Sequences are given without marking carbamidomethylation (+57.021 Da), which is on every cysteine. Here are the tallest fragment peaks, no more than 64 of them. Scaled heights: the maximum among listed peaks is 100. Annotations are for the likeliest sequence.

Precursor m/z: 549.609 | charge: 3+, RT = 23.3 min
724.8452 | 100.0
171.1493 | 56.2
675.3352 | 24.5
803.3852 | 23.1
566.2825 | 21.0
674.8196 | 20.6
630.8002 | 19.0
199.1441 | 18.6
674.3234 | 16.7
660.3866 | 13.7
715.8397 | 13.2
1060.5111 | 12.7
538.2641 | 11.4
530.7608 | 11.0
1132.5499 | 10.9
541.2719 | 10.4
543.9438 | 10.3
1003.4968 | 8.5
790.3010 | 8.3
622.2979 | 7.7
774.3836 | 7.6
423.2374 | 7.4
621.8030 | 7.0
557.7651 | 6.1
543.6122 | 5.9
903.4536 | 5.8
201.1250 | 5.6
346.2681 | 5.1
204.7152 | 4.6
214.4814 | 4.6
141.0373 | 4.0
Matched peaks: 724.8452 y13++ | 171.1493 a2 | 803.3852 y6 | 566.2825 y10++ | 674.8196 y12++ M+1 | 630.8002 y11++ | 199.1441 b2 | 674.3234 y12++ | 715.8397 y13-H2O++ | 1060.5111 y9 | 538.2641 y4 | 530.7608 y9++ | 543.9438 p-NH3+++ | 1003.4968 y8 | 622.2979 y11-NH3++ | 774.3836 y14++ | 423.2374 y3 | 621.8030 y11-H2O++ | 557.7651 y10-NH3++ | 543.6122 p-H2O+++ | 201.1250 internal VT
Assignment: VVTSEAGTVQHDFTR (confidence 0.99)
PTMs: none
Calculated monoisotopic mass: 1645.8060 Da
Cleavages seen: 10 of 14
Organism: Ferrimicrobium acidiphilum
Measured neutral mass: 1645.805 Da
Specificity: one end was not made by the enzyme
Order not shown by the fragments: T8-V9, Q10-H11, F13-R15

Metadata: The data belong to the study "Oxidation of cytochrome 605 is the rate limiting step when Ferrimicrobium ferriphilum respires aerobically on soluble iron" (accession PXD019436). In terms of species, the sample is from Ferrimicrobium acidiphilum DSM 19497. Experimental condition: strain: DSM 19497; material: cells. Proteins were digested with trypsin. Measured on Orbitrap Fusion (HCD).